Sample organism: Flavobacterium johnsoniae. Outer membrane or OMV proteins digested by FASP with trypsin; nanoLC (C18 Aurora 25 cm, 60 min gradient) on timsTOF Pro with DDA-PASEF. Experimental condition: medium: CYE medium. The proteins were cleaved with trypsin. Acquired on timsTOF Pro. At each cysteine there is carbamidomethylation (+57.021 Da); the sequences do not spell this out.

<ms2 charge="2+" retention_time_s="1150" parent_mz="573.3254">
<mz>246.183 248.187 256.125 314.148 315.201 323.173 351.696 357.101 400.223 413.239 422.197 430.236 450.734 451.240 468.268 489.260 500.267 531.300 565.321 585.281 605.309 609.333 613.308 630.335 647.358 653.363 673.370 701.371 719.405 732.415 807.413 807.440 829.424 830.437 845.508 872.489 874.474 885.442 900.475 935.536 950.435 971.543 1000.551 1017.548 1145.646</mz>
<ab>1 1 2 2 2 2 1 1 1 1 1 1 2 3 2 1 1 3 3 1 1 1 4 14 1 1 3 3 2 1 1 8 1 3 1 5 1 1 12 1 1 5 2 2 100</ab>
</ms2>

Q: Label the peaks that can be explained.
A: 246.183 = y2 +VK; 630.335 = b6; 701.371 = b7 +A; 829.424 = b8 +Q; 900.475 = b9 +A; 450.734 = b9(2+); 500.267 = b10(2+) +V; 971.543 = y10-H2O; 613.308 = b6-NH3; 1145.646 = prec

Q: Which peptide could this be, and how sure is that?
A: RSFPAAAQAVK
Confidence: 99%